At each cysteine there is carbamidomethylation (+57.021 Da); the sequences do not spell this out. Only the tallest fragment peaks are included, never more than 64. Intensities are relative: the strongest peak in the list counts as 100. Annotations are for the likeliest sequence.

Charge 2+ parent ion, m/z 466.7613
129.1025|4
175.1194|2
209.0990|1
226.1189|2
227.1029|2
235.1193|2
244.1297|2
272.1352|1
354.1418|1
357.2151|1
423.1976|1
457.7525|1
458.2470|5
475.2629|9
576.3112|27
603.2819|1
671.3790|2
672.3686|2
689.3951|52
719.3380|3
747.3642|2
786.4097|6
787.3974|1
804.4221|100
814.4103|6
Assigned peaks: 804.4221 [y7] | 689.3951 [y6] | 576.3112 [y5] | 475.2629 [y4] | 786.4097 [y7-H2O] | 458.2470 [precursor-NH3^2] | 672.3686 [y6-NH3] | 244.1297 [b2] | 226.1189 [b2-H2O] | 227.1029 [b2-NH3] | 671.3790 [y6-H2O] | 175.1194 [y1] | 272.1352 [y2-NH3] | 357.2151 [b3] | 457.7525 [precursor-H2O^2] | 787.3974 [y7-NH3]
Sequences that fit:
1. KDLTSVNR: very strong
Formula: C38H69N13O14
Theoretical neutral mass: 931.5087 Da
Intensity explained: 91%
Protein: Spectrin beta chain, erythrocytic (SPTB, P11277)
Location: 1409-1416
Protein's organism: Homo sapiens
Neutral mass: 931.508 Da
Termini: one end was not made by the enzyme
Order taken from the database: S5-N7

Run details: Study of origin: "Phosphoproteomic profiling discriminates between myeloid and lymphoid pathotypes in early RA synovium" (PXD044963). The sample derives from Homo sapiens. Conditions of this sample: material: synovial tissue biopsy; clinical group: rheumatoid arthritis, myeloid pathotype; treatment: none (treatment-naive); extract: total proteome. Proteins were cut into peptides with trypsin. MS/MS acquired on Q Exactive.